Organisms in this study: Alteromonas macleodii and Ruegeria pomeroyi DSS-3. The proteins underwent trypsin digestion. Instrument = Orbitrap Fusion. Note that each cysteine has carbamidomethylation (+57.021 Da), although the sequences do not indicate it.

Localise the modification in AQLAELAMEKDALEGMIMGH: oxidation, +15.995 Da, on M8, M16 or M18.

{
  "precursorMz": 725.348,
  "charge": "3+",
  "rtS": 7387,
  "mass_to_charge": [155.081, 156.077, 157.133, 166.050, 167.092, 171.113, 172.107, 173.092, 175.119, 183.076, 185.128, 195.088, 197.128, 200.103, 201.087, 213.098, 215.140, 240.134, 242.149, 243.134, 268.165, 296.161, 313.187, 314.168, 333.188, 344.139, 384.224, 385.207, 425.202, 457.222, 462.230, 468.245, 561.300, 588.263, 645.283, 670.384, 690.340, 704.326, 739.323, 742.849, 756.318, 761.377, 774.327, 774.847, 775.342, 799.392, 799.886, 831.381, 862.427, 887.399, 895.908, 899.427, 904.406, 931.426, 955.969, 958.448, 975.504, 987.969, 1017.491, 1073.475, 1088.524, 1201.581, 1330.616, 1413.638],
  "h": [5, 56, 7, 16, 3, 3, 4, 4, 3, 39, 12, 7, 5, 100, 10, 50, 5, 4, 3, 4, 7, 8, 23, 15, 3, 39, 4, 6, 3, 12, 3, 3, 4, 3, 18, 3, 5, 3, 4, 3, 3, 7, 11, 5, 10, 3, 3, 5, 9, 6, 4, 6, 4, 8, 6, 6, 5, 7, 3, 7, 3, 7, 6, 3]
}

The modification resides on M8; written in full, AQLAELAM(ox)EKDALEGMIMGH. Compatible with y6 at 645.283, y7 at 774.327 and y10 at 1073.475: M8. Not compatible: M16. Evidence: y3 at 344.139, y4 at 457.222 and y6 at 645.283. Fits M8. Does not fit M18.

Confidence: 99%
Peak assignments: y1 at 156.077, LA-CO internal at 157.133, a2 at 172.107, AE-CO internal at 173.092, b2-NH3 at 183.076, LA internal at 185.128, y2-H2O at 195.088, b2 at 200.103, AE internal at 201.087, y2 at 213.098, EL-CO internal at 215.140, QL internal at 242.149, EL internal at 243.134, b3-NH3 at 296.161, b3 at 313.187, LAE internal at 314.168, y3 at 344.139, b4 at 384.224, AELA internal at 385.207, y4 at 457.222, y5 at 588.263, y6 at 645.283, y13 2+ at 739.323, y14-CH4SO 2+ at 742.849, y7-H2O at 756.318, y7 at 774.327, y14 2+ at 774.847, y14 2+ M+1 at 775.342, y15-CH4SO 2+ at 799.392, y15 2+ at 831.381, y16 2+ at 895.908, y17-CH4SO 2+ at 899.427, y17 2+ at 931.426, y18-CH4SO 2+ at 955.969, y9 at 958.448, y18 2+ at 987.969, y10 at 1073.475, y12 at 1330.616
Probable co-eluting peptide: EFGLTDYDASVLTAEVESAR (3+, m/z 725.01): y1 at 175.119, y3 at 333.188, y4 at 462.230, y5 at 561.300, y6 at 690.340, y7 at 761.377, y8 at 862.427, y9 at 975.504